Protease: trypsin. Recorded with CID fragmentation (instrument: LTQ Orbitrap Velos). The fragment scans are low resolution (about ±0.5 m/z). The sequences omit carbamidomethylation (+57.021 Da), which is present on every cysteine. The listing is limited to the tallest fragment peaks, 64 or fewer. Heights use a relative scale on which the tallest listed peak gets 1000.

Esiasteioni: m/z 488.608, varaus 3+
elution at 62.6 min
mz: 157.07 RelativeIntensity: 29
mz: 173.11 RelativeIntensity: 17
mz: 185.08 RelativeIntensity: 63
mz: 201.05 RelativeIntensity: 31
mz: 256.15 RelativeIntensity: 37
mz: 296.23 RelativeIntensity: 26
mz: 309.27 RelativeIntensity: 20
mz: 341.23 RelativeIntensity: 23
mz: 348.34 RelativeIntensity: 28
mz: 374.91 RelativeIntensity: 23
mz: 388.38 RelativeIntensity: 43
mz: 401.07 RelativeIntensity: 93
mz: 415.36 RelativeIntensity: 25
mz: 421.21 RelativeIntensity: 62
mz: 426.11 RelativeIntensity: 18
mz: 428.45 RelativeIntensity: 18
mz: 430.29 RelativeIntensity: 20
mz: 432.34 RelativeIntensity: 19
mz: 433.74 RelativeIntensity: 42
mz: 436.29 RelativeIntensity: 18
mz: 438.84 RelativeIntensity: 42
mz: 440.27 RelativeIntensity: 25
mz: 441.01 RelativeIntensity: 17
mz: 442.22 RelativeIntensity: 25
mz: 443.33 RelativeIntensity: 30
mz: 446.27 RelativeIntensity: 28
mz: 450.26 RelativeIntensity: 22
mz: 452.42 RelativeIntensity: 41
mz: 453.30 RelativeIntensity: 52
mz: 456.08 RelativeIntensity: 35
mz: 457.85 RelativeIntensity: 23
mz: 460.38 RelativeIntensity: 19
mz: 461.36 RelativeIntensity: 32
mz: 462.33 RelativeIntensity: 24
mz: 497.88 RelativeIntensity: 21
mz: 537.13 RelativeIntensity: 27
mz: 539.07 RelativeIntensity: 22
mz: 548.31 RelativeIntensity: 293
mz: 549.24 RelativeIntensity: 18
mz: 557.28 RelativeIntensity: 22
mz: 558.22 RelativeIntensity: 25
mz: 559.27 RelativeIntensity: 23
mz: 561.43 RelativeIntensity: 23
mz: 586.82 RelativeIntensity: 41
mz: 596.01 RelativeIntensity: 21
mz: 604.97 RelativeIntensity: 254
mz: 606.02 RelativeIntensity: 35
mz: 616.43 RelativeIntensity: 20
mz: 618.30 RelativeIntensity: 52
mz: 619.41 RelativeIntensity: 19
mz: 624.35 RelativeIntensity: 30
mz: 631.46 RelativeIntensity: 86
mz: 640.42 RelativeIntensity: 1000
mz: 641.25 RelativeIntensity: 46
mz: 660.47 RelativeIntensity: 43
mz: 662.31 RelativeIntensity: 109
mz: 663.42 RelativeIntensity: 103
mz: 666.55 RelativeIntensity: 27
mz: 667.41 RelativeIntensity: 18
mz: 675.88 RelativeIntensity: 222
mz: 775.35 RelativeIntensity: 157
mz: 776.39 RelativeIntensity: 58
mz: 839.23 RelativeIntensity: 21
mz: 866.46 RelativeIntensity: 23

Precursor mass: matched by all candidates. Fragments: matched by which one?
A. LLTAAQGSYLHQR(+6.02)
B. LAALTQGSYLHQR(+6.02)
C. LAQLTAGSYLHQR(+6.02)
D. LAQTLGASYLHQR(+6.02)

The answer is B. Matched b and y ions per candidate: 8 for A, 12 for B, 9 for C and 7 for D.

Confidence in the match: 99%
Interpreted peaks: 640.42 = y11²⁺; 548.31 = y9²⁺; 604.97 = y10²⁺; 675.88 = y12²⁺; 631.46 = y11-H2O²⁺; 185.08 = b2; 433.74 = y7²⁺; 256.15 = b3; 446.27 = y3; 866.46 = y7; 497.88 = y8²⁺; 309.27 = y2